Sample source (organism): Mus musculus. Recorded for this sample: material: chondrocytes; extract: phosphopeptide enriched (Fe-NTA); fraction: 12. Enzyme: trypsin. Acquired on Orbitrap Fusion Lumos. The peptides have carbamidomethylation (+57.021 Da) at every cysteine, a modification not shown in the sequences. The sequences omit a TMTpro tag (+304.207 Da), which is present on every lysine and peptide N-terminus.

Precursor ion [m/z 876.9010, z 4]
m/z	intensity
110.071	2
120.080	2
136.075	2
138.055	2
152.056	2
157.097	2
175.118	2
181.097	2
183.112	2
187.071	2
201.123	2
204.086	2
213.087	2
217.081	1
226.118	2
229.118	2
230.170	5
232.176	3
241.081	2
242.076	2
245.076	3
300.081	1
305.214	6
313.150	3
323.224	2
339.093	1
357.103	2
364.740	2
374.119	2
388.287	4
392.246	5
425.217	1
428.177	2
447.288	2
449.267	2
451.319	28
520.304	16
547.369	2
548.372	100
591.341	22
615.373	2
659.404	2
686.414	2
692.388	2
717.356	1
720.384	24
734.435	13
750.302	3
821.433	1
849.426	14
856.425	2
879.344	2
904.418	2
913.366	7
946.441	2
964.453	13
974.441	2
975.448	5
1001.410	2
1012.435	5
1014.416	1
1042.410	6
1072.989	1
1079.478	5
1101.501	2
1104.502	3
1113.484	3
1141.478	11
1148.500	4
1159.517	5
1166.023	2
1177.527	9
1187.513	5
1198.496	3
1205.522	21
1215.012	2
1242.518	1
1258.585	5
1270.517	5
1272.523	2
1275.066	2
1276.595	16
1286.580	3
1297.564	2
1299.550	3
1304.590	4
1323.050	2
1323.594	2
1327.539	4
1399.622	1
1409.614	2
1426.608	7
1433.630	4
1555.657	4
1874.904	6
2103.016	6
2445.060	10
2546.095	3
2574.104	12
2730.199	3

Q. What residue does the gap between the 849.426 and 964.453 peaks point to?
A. The difference is 115.027, which corresponds to aspartate (D), residue mass 115.027.

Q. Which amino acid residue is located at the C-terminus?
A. Lysine, symbol K.

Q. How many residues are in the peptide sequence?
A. Residues: 26.

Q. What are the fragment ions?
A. 548.372 = y2; 451.319 = y1; 720.384 = b5; 591.341 = b4; 1205.522 = b10-H3PO4; 520.304 = b3; 849.426 = b6; 734.435 = y4; 964.453 = b7; 2574.104 = b21-H3PO4; 1141.478 = b18-NH3++; 2445.060 = b20-H3PO4; 2103.016 = y15; 1874.904 = y13; 305.214 = whole tag; 392.246 = b1; 1079.478 = b8; 1148.500 = b9-H3PO4; 1433.630 = b12-H3PO4; 1304.590 = b11-H3PO4; 1327.539 = b21-H2O++; 245.076 = int. ED; 2730.199 = b23-H3PO4; 856.425 = y12++; 449.267 = b2; 659.404 = y3-H2O; 692.388 = a5; 229.118 = int. VE; 136.075 = imm(Y); 201.123 = int. VE-CO; 187.071 = int. EG; 946.441 = b7-H2O; 157.097 = int. GV; 374.119 = int. EED; 821.433 = a6; 217.081 = int. ED-CO

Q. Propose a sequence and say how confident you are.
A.
  SGAAEEDDS[+79.9663]GVEVYYREGEDEVGEPK (0.99)

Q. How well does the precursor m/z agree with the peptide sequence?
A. theoretical_mz=876.9010; error=0.0 ppm.

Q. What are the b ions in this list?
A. b1, b2, b3, b4, b5, b6, b7 and b8.